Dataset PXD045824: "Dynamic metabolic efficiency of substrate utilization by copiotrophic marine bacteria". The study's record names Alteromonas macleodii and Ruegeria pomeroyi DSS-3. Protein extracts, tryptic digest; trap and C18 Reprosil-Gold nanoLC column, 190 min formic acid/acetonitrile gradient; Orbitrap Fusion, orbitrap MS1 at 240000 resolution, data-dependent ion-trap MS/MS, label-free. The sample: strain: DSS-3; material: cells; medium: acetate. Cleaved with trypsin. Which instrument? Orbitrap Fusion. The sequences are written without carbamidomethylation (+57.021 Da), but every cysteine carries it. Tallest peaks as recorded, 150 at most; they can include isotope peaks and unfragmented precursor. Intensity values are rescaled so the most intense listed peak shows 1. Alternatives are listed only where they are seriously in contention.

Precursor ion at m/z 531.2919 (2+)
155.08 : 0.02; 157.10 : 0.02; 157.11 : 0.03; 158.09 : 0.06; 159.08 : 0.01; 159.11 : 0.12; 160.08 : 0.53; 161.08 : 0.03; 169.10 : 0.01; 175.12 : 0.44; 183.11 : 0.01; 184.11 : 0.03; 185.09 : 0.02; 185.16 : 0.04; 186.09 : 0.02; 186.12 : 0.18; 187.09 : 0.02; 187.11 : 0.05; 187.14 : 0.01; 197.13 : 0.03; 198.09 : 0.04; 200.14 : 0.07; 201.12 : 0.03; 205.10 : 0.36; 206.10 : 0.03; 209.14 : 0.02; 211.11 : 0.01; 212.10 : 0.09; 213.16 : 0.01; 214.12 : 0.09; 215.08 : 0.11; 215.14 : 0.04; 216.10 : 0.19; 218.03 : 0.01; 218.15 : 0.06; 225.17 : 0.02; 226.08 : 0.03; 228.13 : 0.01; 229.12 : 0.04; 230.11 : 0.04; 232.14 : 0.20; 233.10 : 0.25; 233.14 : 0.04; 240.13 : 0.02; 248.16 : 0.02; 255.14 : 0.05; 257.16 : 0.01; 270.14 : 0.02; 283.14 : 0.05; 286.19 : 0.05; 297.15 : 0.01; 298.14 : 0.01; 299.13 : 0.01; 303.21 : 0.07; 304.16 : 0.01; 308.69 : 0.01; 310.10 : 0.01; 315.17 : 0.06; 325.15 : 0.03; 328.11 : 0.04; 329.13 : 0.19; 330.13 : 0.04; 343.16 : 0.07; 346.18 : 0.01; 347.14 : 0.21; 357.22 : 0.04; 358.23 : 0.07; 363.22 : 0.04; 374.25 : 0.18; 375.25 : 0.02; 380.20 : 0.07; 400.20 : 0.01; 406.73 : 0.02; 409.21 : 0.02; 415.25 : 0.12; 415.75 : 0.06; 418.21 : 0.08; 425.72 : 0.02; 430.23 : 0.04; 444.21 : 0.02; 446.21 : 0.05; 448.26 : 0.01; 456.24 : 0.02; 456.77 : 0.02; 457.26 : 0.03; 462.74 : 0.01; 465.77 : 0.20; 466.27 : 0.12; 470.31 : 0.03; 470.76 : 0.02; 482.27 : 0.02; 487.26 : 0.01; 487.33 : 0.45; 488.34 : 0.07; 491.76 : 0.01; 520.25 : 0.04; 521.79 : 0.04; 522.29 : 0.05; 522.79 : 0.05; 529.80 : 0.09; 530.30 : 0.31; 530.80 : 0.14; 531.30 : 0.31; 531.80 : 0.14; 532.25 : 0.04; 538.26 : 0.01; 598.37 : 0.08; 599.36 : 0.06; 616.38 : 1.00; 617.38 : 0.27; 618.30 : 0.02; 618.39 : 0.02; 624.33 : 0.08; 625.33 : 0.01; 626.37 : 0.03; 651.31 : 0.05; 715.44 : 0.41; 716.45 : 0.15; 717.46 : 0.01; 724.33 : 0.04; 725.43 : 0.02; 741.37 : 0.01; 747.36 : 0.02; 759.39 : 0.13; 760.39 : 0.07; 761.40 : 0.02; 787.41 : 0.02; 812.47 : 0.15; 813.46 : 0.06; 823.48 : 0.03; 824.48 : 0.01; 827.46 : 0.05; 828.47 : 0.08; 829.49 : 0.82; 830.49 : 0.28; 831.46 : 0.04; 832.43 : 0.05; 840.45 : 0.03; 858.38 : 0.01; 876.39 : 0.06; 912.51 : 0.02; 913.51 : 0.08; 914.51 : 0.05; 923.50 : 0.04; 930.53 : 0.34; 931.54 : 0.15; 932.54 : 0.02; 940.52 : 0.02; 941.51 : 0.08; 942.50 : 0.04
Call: MTNVELAKR [firm]
Monoisotopic mass: 1060.5699 Da; Mass error: -0.6 ppm; Explained intensity: 65%; Bond coverage: 8 of 8; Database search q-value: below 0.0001; Protein match: Leucine-responsive regulatory protein, putative (SPO0904, Q5LUZ8); Location: 23-31; Precursor neutral mass: 1060.569 Da; Order not fixed by the main ion series: none
Peak labels: 157.11: y1-H2O+ | 158.09: y1-NH3+ | 175.12: y1+ | 186.12: internal NV-CO | 198.09: internal TN-H2O | 200.14: internal AK | 201.12: internal VE-CO | 205.10: a2+ | 206.10: a2+ iso1 | 211.11: internal VE-H2O | 214.12: internal NV | 215.08: b2-H2O+ | 216.10: internal TN | 229.12: internal VE | 233.10: b2+ | 286.19: y2-NH3+ | 297.15: internal TNV-H2O | 303.21: y2+ | 308.69: y5++ | 315.17: internal TNV | 325.15: internal NVE-H2O | 329.13: b3-H2O+ | 330.13: b3-H2O+ iso1 | 343.16: internal NVE | 347.14: b3+ | 357.22: y3-NH3+ | 358.23: y6++ | 374.25: y3+ | 375.25: y3+ iso1 | 406.73: y7-NH3++ | 415.25: y7++ | 415.75: y7++ iso1 | 418.21: a4+ | 446.21: b4+ | 456.24: internal NVEL | 456.77: y8-H2O++ | 457.26: y8-NH3++ | 465.77: y8++ | 466.27: y8++ iso1 | 470.31: y4-NH3+ | 487.33: y4+ | 488.34: y4+ iso1 | 522.29: parent-H2O++ | 598.37: y5-H2O+ | 616.38: y5+ | 617.38: y5+ iso1 | 715.44: y6+ | 716.45: y6+ iso1 | 717.46: y6+ iso2 | 812.47: y7-NH3+ | 813.46: y7-NH3+ iso1 | 829.49: y7+ | 830.49: y7+ iso1 | 913.51: y8-NH3+ | 914.51: y8-NH3+ iso1 | 930.53: y8+ | 931.54: y8+ iso1 | 932.54: y8+ iso2